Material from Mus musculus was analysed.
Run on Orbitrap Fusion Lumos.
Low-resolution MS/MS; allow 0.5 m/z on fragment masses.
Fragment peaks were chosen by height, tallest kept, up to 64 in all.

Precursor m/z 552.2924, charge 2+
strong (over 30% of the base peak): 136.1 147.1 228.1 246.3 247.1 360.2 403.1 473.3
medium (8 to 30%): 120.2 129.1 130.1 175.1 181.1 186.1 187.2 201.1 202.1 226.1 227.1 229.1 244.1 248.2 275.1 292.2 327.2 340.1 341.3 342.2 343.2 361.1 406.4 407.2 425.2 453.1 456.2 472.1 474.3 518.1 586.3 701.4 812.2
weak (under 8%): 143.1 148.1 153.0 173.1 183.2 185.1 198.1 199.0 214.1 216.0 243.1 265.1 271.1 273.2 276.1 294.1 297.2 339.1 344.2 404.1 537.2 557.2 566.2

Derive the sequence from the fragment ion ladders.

At charge 2+, a precursor m/z of 552.2924 gives a neutral mass of 1102.570 Da.

We read the y series from the C-terminus, starting from water plus a proton (19.018):
y1 147.1: +128.1 = K/Q
y2 246.3: +99.2 = V
y3 360.2: +113.9 = N
y4 473.3: +113.1 = L/I
y5 586.3: +113.0 = L/I
y6 701.4: +115.1 = D
Final y -> MH+: 402.2 = a stretch of undetermined residues

b series, reading in from the N-terminus, initial value a proton (1.007):
b2 275.1: +274.1 = maybe H + H
b3 403.1: +128.0 = K/Q
b4 518.1: +115.0 = D

Putting the steps together: <gap 274.1>(K/Q)DLLNV(K/Q). This is not a full sequence. L is written for L/I.

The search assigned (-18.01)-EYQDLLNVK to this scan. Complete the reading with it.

- (-18.01)-EY: calculated 274.095, observed 274.1
Total: 1102.566 Da calculated, 1102.570 Da from the precursor.

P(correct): 99%
Identified fragments: y1 = 147.1, y2 = 246.3, y3 = 360.2, y4 = 473.3, y5 = 586.3, y6 = 701.4, b2 = 275.1, b3 = 403.1, b4 = 518.1, y1-18 = 129.1, y2-18 = 228.1, y3-17 = 343.2, a2 = 247.1, immonium Y = 136.1, y3 13C = 361.1, b3 13C = 404.1, y4 13C = 474.3